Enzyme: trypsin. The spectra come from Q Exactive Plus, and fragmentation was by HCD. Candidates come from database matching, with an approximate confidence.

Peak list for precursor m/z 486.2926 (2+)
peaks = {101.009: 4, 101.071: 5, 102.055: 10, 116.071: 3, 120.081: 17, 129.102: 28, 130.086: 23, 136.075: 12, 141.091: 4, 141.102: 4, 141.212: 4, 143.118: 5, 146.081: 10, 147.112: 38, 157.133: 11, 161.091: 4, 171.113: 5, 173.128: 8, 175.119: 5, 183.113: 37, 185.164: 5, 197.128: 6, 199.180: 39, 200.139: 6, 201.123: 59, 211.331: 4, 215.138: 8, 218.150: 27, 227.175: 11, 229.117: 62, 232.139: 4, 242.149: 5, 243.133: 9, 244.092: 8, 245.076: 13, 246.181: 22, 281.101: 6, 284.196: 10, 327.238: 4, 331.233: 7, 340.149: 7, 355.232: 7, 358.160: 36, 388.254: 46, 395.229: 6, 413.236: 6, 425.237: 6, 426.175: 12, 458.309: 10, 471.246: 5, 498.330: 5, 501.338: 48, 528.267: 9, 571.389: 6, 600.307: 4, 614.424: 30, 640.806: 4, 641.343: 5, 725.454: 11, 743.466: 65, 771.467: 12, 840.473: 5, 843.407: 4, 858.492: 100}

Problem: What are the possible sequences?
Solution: LDELLGLAK (secure, 99%)

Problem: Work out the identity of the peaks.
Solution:
147.112 y1
218.150 y2
331.233 y3
388.254 y4
501.338 y5
614.424 y6
743.466 y7
858.492 y8
229.117 b2
358.160 b3
471.246 b4
641.343 b6
129.102 y1-H2O
130.086 y1-NH3
200.139 y2-H2O
725.454 y7-H2O
840.473 y8-H2O
340.149 b3-H2O
201.123 a2
143.118 int LG-CO
171.113 int LG
199.180 int LL-CO
215.138 int EL-CO
227.175 int LL
242.149 int GLA
243.133 int EL
245.076 int DE
284.196 int LLG
355.232 int LGLA
413.236 int ELLG
102.055 imm E

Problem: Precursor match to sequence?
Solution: Theoretical m/z = 486.2922, thus error = +0.8 ppm.

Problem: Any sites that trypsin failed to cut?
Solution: Zero.